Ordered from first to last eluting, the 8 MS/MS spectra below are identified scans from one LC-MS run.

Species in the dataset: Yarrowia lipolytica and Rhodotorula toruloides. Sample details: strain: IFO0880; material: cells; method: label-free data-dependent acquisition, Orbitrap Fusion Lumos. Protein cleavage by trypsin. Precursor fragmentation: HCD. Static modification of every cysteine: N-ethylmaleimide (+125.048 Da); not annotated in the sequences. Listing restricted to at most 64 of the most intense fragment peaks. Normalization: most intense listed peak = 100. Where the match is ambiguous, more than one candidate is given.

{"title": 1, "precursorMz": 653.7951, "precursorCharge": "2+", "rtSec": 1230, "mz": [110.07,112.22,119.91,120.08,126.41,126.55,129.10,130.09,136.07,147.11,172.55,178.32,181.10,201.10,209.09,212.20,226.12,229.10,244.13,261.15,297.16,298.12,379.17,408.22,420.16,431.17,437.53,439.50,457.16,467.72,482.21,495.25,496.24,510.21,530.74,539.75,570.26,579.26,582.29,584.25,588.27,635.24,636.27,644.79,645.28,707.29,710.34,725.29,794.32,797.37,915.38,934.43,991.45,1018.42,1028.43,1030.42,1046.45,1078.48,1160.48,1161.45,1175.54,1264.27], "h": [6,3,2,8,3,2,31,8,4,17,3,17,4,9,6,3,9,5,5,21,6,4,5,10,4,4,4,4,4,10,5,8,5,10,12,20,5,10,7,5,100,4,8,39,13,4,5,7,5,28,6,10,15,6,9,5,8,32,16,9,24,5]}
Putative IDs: {"MPSGHSQSSFNK": "high, 99%"}
Peaks accounted for: 588.27 -> y11^2+, 644.79 -> p-H2O^2+, 1078.48 -> y10, 129.10 -> y1-H2O, 797.37 -> y7, 1175.54 -> y11, 261.15 -> y2, 539.75 -> y10^2+, 147.11 -> y1, 1160.48 -> b11, 991.45 -> y9, 645.28 -> p-NH3^2+, 530.74 -> y10-H2O^2+, 579.26 -> y11-H2O^2+, 934.43 -> y8, 408.22 -> y3, 510.21 -> b5, 467.72 -> y8^2+, 1028.43 -> b10-H2O, 201.10 -> a2, 495.25 -> y4, 130.09 -> y1-NH3, 120.08 -> imm(F), 725.29 -> b7, 582.29 -> y5, 110.07 -> imm(H), 710.34 -> y6, 379.17 -> int PSGH, 482.21 -> a5, 244.13 -> y2-NH3, 229.10 -> b2, 496.24 -> y9^2+, 794.32 -> b8-H2O, 707.29 -> b7-H2O, 298.12 -> b3-H2O

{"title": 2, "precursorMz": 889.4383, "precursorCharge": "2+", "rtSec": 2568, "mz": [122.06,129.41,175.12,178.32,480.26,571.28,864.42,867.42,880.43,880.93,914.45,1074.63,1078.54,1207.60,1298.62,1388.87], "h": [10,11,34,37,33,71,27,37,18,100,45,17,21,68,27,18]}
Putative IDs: {"RGEIDETIPTGEAAYR": "fairly high, 90%"}
Peaks accounted for: 880.93 -> p-NH3^2+, 571.28 -> b5, 1207.60 -> y11, 914.45 -> b8, 175.12 -> y1, 480.26 -> y4, 864.42 -> y8, 1298.62 -> b12, 1078.54 -> y10, 880.43 -> p-H2O^2+

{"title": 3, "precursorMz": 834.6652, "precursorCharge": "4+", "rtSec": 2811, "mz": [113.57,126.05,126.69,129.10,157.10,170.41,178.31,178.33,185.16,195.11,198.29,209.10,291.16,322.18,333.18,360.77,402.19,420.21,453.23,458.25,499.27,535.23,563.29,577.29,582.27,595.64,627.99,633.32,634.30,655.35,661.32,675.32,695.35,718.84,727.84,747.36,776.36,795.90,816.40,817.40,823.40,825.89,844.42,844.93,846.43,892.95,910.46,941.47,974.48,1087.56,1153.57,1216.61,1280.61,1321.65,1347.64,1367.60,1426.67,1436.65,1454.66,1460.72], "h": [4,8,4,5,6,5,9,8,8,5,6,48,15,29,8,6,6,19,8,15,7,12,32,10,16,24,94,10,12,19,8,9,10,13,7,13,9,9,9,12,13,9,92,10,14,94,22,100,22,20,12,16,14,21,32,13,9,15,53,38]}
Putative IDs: {"TRTGAPAPASPDSASSPPPPATPAPSSSSHIPWR": "fairly high, 90%"}
Peaks accounted for: 941.47 -> y18^2+, 627.99 -> y18^3+, 892.95 -> y17^2+, 844.42 -> y16^2+, 1454.66 -> b16, 1460.72 -> y30^2+, 563.29 -> y16^3+, 595.64 -> y17^3+, 910.46 -> b10, 1321.65 -> y12, 655.35 -> b7, 1436.65 -> b16-H2O, 458.25 -> y3, 1280.61 -> b14, 718.84 -> b16-H2O^2+, 747.36 -> y14^2+, 1153.57 -> y10, 577.29 -> y10^2+, 675.32 -> b15-H2O^2+, 1426.67 -> a16, 776.36 -> b17^2+, 795.90 -> y15^2+, 661.32 -> y12^2+, 727.84 -> b16^2+, 195.11 -> int PP

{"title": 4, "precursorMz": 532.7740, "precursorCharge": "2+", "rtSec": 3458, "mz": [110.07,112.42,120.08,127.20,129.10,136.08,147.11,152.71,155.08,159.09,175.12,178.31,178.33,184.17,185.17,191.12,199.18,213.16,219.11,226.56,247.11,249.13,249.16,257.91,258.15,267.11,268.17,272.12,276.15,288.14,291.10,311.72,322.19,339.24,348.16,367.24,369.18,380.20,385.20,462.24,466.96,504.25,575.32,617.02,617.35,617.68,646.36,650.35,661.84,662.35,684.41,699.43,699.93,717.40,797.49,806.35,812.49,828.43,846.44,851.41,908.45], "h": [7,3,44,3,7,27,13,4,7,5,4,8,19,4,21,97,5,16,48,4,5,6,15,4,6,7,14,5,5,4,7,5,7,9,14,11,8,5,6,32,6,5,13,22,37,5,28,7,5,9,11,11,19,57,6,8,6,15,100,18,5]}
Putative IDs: {"AFEAAIWEK": "high, 99%"}
Peaks accounted for: 846.44 -> y7, 191.12 -> a2, 717.40 -> y6, 219.11 -> b2, 120.08 -> imm(F), 462.24 -> y3, 646.36 -> y5, 828.43 -> y7-H2O, 348.16 -> b3, 575.32 -> y4, 147.11 -> y1, 129.10 -> y1-H2O, 258.15 -> y2-H2O, 276.15 -> y2, 272.12 -> int EAA, 159.09 -> imm(W)

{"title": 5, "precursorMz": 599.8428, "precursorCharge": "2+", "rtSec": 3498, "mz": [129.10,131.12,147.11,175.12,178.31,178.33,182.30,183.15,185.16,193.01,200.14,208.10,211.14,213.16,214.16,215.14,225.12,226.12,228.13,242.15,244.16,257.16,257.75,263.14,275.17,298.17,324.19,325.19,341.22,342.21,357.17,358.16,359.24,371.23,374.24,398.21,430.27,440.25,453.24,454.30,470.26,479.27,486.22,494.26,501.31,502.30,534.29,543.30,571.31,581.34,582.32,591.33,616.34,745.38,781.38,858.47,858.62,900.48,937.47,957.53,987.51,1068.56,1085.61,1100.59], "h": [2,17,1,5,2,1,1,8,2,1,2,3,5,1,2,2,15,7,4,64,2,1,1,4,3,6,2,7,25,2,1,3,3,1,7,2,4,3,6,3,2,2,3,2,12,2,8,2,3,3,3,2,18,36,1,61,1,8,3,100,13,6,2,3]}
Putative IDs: {"LQVLEDAAAIR": "high, 99%"}
Peaks accounted for: 957.53 -> y9, 242.15 -> b2, 858.47 -> y8, 745.38 -> y7, 341.22 -> b3, 616.34 -> y6, 225.12 -> b2-NH3, 501.31 -> y5, 534.29 -> y10-H2O^2+, 1068.56 -> y10-NH3, 175.12 -> y1, 430.27 -> y4, 228.13 -> int QV, 454.30 -> b4, 359.24 -> y3, 358.16 -> int LED, 470.26 -> int QVLE, 214.16 -> a2, 185.16 -> int VL-CO, 342.21 -> y3-NH3, 200.14 -> int QV-CO, 479.27 -> y9^2+, 324.19 -> b3-NH3, 591.33 -> p-NH3^2+, 543.30 -> y10^2+, 213.16 -> int VL

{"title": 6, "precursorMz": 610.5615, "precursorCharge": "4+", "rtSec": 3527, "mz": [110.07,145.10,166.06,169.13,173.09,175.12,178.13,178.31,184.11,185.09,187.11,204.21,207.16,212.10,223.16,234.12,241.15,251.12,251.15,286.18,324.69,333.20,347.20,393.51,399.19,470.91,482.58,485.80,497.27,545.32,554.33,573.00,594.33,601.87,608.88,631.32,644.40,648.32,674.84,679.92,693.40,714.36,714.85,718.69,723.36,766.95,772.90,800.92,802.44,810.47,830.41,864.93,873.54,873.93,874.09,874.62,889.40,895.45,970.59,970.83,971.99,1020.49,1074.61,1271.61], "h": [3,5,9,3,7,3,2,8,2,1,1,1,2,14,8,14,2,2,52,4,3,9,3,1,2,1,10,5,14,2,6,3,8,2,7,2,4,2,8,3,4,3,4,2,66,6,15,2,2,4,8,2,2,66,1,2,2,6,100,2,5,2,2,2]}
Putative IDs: {"TALPNPVSDVPSTEFESTVHRR": "high, 99%"}
Peaks accounted for: 723.36 -> y12^2+, 873.93 -> y15^2+, 772.90 -> y13^2+, 497.27 -> b5, 212.10 -> int PN, 482.58 -> y12^3+, 830.41 -> y14^2+, 674.84 -> y11^2+, 594.33 -> b6, 173.09 -> b2, 895.45 -> b9, 971.99 -> y17^2+, 145.10 -> a2, 714.85 -> y12-NH3^2+, 693.40 -> b7, 286.18 -> b3, 110.07 -> imm(H), 175.12 -> y1, 714.36 -> y12-H2O^2+, 399.19 -> int PVSD, 718.69 -> y19^3+, 184.11 -> int PN-CO, 648.32 -> y17^3+, 631.32 -> y10^2+, 1020.49 -> y18-NH3^2+, 187.11 -> int VS, 185.09 -> int PS

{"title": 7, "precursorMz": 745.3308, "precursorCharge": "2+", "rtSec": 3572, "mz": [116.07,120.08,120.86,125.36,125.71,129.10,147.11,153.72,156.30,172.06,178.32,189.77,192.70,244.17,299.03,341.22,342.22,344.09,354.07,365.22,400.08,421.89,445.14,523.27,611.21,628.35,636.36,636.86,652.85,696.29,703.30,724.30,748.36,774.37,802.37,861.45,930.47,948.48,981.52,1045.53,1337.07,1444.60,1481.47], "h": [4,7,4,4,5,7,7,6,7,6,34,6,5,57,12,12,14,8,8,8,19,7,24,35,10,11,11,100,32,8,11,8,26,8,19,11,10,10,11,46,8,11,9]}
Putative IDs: {"CDTPSLEM(+15.99)EVPK": "high, 99%"}
Peaks accounted for: 244.17 -> y2, 1045.53 -> y9, 523.27 -> y9^2+, 748.36 -> y6, 445.14 -> b3, 861.45 -> y7, 703.30 -> int PSLEM(+15.99)E, 981.52 -> y9-CH4SO, 930.47 -> y8-H2O, 948.48 -> y8, 611.21 -> b5-H2O, 344.09 -> b2, 724.30 -> b6-H2O, 147.11 -> y1, 129.10 -> y1-H2O

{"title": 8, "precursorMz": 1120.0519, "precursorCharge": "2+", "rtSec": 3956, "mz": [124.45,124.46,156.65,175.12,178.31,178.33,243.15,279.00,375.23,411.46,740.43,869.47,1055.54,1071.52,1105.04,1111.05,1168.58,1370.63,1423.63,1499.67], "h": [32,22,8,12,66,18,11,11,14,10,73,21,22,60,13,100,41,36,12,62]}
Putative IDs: {"ERLLLDEPSDSAFNYNSIR": "fairly high, 90%"}
Peaks accounted for: 1111.05 -> p-H2O^2+, 740.43 -> b6, 1499.67 -> y13, 1071.52 -> y9, 1168.58 -> b10, 1370.63 -> y12, 1055.54 -> y18^2+, 869.47 -> b7, 375.23 -> y3, 175.12 -> y1